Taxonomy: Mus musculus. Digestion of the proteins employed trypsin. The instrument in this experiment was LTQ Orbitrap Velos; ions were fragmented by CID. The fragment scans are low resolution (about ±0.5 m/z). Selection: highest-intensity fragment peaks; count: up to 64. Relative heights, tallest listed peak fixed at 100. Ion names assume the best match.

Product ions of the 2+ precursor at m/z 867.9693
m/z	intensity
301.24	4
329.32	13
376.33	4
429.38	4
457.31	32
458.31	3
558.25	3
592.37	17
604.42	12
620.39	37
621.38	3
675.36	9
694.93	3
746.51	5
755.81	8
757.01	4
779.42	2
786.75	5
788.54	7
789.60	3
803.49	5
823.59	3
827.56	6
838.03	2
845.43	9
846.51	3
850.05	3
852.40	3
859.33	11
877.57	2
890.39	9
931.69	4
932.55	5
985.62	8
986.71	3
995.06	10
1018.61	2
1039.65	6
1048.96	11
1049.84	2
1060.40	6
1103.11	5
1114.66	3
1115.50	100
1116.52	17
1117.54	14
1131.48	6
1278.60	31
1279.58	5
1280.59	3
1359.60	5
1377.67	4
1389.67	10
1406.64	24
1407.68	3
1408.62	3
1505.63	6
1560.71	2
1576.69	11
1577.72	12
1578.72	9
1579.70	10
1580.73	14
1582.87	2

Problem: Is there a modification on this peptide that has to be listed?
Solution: Yes, modified as follows: a TMT 6/10/11-plex tag on the N-terminus, N-ethylmaleimide on C9 and a TMT 6/10/11-plex tag on K10.

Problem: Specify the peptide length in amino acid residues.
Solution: 10 amino acid residues.

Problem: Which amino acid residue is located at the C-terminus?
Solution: Lysine, written K.

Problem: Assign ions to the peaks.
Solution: y1 (376.33) | y2 (604.42) | y3 (675.36) | y4 (803.49) | y5 (890.39) | y6 (1018.61) | y7 (1115.50) | y7^2 (558.25) | y8 (1278.60) | y9 (1406.64) | b1 (329.32) | b2 (457.31) | b3 (620.39) | b5 (845.43) | b6 (932.55) | b7 (1060.40) | b8 (1131.48) | b9 (1359.60) | y9-NH3 (1389.67) | b5-H2O (827.56) | b8-NH3 (1114.66) | a1 (301.24) | a2 (429.38) | a3 (592.37) | b2+i (458.31) | b3+i (621.38) | b5+i (846.51) | y7+i (1116.52) | y8+i (1279.58) | y9+i (1407.68)

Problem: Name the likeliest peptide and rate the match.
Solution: [TMT6plex]-VQYPQSQAC[Nethylmaleimide]K[TMT6plex]
Confidence in the match: 99%
Alternatives: -

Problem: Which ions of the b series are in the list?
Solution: b1, b2, b3, b5, b6, b7, b8 and b9.